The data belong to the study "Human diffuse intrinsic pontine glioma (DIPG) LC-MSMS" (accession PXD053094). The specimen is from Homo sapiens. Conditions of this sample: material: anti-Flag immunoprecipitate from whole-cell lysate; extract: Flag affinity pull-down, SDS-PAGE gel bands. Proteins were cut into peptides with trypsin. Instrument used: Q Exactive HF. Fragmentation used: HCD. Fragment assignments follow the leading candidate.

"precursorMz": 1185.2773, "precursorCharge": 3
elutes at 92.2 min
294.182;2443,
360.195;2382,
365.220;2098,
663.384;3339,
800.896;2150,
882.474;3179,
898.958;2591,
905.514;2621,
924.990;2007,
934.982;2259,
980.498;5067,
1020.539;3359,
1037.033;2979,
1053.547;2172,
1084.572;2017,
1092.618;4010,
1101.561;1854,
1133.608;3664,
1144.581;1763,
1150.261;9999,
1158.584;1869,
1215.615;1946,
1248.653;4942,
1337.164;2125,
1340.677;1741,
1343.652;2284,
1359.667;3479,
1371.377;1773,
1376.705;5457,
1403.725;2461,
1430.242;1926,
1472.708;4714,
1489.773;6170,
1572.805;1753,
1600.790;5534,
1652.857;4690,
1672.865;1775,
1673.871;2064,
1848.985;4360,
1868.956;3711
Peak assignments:
294.182: y_2
365.220: y_3
663.384: y_6
905.514: y_8
1020.539: y_9
1133.608: y_10
1248.653: y_11
1376.705: y_12
1489.773: y_13
1652.857: y_14
1848.985: y_16
924.990: y_16²⁺
1053.547: y_18²⁺
1359.667: y_12-NH3
1144.581: b_19-H2O²⁺
360.195: PVY internal
Possible sequences:
1. IPYSEPMPLSFE(+57.02)EKPVYIQDLDEIGQLAFK	5%
2. IPYSE(+57.02)PMPLSFEEKPVYIQDLDEIGQLAFK	5%
3. (+57.02)-IPYSEPMPLSFEEKPVYIQDLDEIGQLAFK	5%
4. IPYSEPM(+57.02)PLSFEEKPVYIQDLDEIGQLAFK	5%
Precursor neutral mass: 3552.810 Da